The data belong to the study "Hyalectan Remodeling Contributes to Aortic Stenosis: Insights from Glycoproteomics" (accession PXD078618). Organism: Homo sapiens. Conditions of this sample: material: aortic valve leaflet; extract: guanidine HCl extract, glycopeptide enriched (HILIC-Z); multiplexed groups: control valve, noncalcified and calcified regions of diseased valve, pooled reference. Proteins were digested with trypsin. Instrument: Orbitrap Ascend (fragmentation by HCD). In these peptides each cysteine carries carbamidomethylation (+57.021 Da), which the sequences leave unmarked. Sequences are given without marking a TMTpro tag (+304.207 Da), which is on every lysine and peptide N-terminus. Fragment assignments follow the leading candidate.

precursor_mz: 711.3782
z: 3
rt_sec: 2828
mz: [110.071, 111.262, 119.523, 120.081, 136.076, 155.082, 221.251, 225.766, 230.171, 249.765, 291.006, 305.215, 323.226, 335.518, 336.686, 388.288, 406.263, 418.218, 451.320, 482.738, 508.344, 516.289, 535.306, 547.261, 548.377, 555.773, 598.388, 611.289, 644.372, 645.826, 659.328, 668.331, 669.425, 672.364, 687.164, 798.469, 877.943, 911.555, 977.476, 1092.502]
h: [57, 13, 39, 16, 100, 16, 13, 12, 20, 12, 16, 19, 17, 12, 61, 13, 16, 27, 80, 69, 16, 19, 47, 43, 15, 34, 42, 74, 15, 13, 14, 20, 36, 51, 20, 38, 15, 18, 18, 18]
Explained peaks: 451.32 = y1, 598.39 = y2, 669.43 = y3, 798.47 = y4, 911.56 = y5, 406.26 = b1, 535.31 = b2, 672.36 = b3, 336.69 = b3²⁺, 418.22 = b4²⁺, 482.74 = b5²⁺, 547.26 = b6²⁺, 611.29 = b7²⁺, 644.37 = a3, 110.07 = immonium H, 120.08 = immonium F, 136.08 = immonium Y, 305.22 = whole tag
Likeliest peptide: TEHYEEQIEAFK (confidence 0.99)
PTMs: only the fixed ones | Calculated monoisotopic mass: 2131.1083 Da | Bonds covered: 11 of 11 | Taxon: Homo sapiens | Measured neutral mass: 2131.113 Da